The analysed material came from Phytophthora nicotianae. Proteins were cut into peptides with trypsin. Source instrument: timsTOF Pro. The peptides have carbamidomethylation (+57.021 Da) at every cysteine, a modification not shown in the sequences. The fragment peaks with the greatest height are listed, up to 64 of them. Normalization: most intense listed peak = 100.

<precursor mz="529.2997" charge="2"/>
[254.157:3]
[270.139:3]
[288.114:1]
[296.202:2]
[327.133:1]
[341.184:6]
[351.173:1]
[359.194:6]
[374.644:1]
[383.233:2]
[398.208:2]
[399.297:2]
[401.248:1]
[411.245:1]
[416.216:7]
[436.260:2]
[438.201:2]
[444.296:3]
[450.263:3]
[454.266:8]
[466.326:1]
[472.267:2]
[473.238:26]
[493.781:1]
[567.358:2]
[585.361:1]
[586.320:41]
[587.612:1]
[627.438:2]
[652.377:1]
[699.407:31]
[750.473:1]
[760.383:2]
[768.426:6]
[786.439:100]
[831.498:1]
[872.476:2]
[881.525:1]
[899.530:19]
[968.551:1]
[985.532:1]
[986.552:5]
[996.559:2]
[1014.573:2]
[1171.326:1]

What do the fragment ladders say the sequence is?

The precursor at m/z 529.2997 with charge 2+ has a neutral mass of 1056.585 Da.

y-ion ladder, read starting at the C-terminus, from H2O plus a proton (19.018):
y? 416.216: +397.198 = a gap, not read here
y? 473.238: +57.022 = G
y? 586.320: +113.082 = L/I
y? 699.407: +113.087 = L/I
y? 786.439: +87.032 = S
y? 899.530: +113.091 = L/I
y? 986.552: +87.022 = S
How far from the last y ion to MH+? 71.04 = A

b ladder (N-terminus first), start = proton (1.007):
b? 359.194: +358.187 = a gap, not read here
b? 585.361: +226.167 = a gap consistent with L/I + L/I

These singly charged ions give only part of the sequence: ASLSLLG<397.198>. Leu and Ile weigh the same, so both are written L.

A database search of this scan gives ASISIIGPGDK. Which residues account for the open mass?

397.198 = PGDK (calculated 397.196)
Calculated mass 1056.582 Da; observed 1056.585 Da.

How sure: 0.99
Ion assignments: y8 (786.439); y6 (586.320); y7 (699.407); y5 (473.238); y9 (899.530); b5-H2O (454.266); y4 (416.216); y8-H2O (768.426); b4-H2O (341.184); b4 (359.194); y10 (986.552); y9 2+ (450.263); b6-H2O (567.358); y4-H2O (398.208); y10-H2O (968.551); b6 (585.361); y10 2+ (493.781); internal GPGD (327.133)